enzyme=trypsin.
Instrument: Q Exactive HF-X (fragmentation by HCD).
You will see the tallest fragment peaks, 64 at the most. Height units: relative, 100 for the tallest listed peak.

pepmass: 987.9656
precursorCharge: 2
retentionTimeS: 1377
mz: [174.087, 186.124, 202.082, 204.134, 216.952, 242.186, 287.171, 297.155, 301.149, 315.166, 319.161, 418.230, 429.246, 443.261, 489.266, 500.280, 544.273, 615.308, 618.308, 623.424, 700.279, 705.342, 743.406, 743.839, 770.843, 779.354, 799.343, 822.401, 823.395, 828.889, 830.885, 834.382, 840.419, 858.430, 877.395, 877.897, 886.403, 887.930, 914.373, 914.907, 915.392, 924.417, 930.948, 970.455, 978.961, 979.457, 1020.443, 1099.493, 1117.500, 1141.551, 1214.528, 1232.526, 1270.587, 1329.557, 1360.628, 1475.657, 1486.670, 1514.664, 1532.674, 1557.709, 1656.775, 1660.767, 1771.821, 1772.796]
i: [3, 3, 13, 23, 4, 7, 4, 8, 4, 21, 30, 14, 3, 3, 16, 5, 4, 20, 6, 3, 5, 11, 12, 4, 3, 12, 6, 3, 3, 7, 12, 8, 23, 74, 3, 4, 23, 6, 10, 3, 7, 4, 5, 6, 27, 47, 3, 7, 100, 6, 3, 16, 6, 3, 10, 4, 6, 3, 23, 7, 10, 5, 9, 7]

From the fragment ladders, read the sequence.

Taking the precursor at m/z 987.9656 with its charge of 2+, we get a neutral mass of 1973.917 Da.

y-ion ladder, read starting at the C-terminus, from H2O plus a proton (19.018):
y2 204.134: +185.116 = a gap consistent with G + K
y3 319.161: +115.027 = D
y4 418.230: +99.069 = V
y5 489.266: +71.036 = A
y6 618.308: +129.042 = E
y7 705.342: +87.034 = S
y8 834.382: +129.040 = E
y 1020.443: +186.061 = a gap consistent with W, or A + D, or E + G
y 1117.500: +97.057 = P
y 1232.526: +115.026 = D
y 1360.628: +128.102 = K
y 1475.657: +115.029 = D
y 1532.674: +57.017 = G
y 1660.767: +128.093 = K
From the last y ion up to MH+: 314.16 = a gap consistent with K + W, or Q + W

Starting from a proton (1.007), the b series reads from the N-terminus:
b2 202.082: +201.075 = a gap consistent with N + S
b3 315.166: +113.084 = L/I
b4 443.261: +128.095 = K
b5 500.280: +57.019 = G
b6 615.308: +115.028 = D
b7 743.406: +128.098 = K
b8 858.430: +115.024 = D
b 1141.551: +283.121 = a gap consistent with P + W
b 1270.587: +129.036 = E
b 1486.670: +216.083 = a gap consistent with C + L/I, or D + T, or E + S
b 1557.709: +71.039 = A
b 1656.775: +99.066 = V
From the last b ion to the whole peptide (MH+, less water): 300.14 = a gap consistent with H + Y, or N + W

These steps get as far as [201.075 Da]LKGDKDP[186.061 Da]ESEAVD[185.116 Da], leaving the gaps open. Mass does not tell L from I, so L stands for either.

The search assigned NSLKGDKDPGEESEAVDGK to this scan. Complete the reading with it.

201.075 = NS (calculated 201.075)
186.061 = GE (calculated 186.064)
185.116 = GK (calculated 185.116)
Whole peptide: calculated 1973.918 Da, measured 1973.917.

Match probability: 99%
Peak annotations:
- y11, 1117.500
- b8, 858.430
- precursor-NH3^2+, 979.457
- y3, 319.161
- precursor-H2O^2+, 978.961
- b17^2+, 886.403
- y2, 204.134
- y15, 1532.674
- b8-H2O, 840.419
- b3, 315.166
- b6, 615.308
- y5, 489.266
- y12, 1232.526
- y4, 418.230
- b2, 202.082
- b7, 743.406
- y16^2+, 830.885
- b15^2+, 779.354
- y7, 705.342
- b16, 1656.775
- y13, 1360.628
- y8, 834.382
- b3-H2O, 297.155
- b16^2+, 828.889
- int(LK), 242.186
- b15, 1557.709
- y11-H2O, 1099.493
- b12, 1270.587
- b14, 1486.670
- b11, 1141.551
- y6, 618.308
- y18^2+, 930.948
- b5, 500.280
- y16, 1660.767
- y14, 1475.657
- a3, 287.171
- y3-H2O, 301.149
- b14^2+, 743.839
- b17-NH3^2+, 877.897
- y2-H2O, 186.124
- b18^2+, 914.907
- b15-NH3^2+, 770.843
- y12-H2O, 1214.528
- b4, 443.261
- a2, 174.087
- y15-H2O, 1514.664
- int(KGDK), 429.246
- b17-H2O^2+, 877.395
- y10, 1020.443